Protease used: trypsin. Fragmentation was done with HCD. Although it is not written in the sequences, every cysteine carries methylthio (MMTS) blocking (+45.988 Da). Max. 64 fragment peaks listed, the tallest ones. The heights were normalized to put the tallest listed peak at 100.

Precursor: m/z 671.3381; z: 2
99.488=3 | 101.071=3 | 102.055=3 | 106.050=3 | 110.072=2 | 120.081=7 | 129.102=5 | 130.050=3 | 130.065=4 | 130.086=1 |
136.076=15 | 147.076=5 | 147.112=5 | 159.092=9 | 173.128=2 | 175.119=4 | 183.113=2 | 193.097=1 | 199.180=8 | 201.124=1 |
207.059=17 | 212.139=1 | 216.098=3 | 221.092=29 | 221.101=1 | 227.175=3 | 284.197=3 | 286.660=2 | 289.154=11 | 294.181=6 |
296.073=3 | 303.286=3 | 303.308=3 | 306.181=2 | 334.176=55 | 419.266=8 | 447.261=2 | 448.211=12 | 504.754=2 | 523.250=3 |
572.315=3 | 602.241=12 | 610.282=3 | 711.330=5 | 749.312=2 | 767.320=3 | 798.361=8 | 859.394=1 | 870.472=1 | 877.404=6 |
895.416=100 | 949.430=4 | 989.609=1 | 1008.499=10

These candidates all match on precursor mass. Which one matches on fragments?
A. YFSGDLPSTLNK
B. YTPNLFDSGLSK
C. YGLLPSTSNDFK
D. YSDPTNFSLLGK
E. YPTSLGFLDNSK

It's C: YGLLPSTSNDFK.

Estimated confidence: near certain, 99%
Peaks accounted for:
- 120.081: Imm-F
- 129.102: y1-H2O
- 130.086: y1-NH3
- 136.076: Imm-Y
- 147.112: y1
- 193.097: a2
- 199.180: internal LL-CO
- 221.092: b2
- 227.175: internal LL
- 284.197: internal GLL
- 294.181: y2
- 306.181: a3
- 334.176: b3
- 419.266: a4
- 447.261: b4
- 448.211: y8^2
- 504.754: y9^2
- 523.250: y4
- 602.241: internal PSTSND
- 610.282: y5
- 711.330: y6
- 798.361: y7
- 877.404: y8-H2O
- 895.416: y8
- 1008.499: y9